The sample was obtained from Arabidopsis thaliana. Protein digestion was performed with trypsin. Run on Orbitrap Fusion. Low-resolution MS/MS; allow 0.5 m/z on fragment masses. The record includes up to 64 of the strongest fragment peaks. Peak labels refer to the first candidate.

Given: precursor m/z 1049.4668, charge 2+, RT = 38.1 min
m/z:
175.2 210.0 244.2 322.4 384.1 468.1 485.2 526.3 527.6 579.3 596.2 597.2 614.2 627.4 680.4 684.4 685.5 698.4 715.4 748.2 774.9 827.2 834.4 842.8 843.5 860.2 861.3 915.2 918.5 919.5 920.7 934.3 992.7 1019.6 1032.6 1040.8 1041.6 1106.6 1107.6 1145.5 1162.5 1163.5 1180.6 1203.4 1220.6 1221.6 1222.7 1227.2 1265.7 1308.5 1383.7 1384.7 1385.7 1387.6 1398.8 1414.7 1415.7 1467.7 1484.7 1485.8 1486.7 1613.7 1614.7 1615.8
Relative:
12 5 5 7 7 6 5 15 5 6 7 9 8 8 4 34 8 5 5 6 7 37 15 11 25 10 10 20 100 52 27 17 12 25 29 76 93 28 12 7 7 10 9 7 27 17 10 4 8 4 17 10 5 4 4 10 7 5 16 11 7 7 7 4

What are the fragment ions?
y1 175.2, y2 322.4, y4 526.3, y5 627.4, y6 684.4, y8 918.5, y9 1019.6, y10 1106.6, y11 1220.6, y12 1383.7, y13 1484.7, y14 1613.7, y16++ 915.2, b4 384.1, b5 485.2, b6 614.2, b7 715.4, b11 1180.6, b13 1414.7, y13-NH3 1467.7, b5-NH3 468.1, b6-H2O 596.2, b6-NH3 597.2, b7-NH3 698.4, b8-NH3 861.3, b11-H2O 1162.5, b11-NH3 1163.5, p-H2O++ 1040.8, y6 iso1 685.5, y8 iso1 919.5, y10 iso1 1107.6, y11 iso1 1221.6, y12 iso1 1384.7, b13 iso1 1415.7, y13 iso1 1485.8, y14 iso1 1614.7

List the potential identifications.
GPDNTETYNSTPHGTGFFR
Reliability: high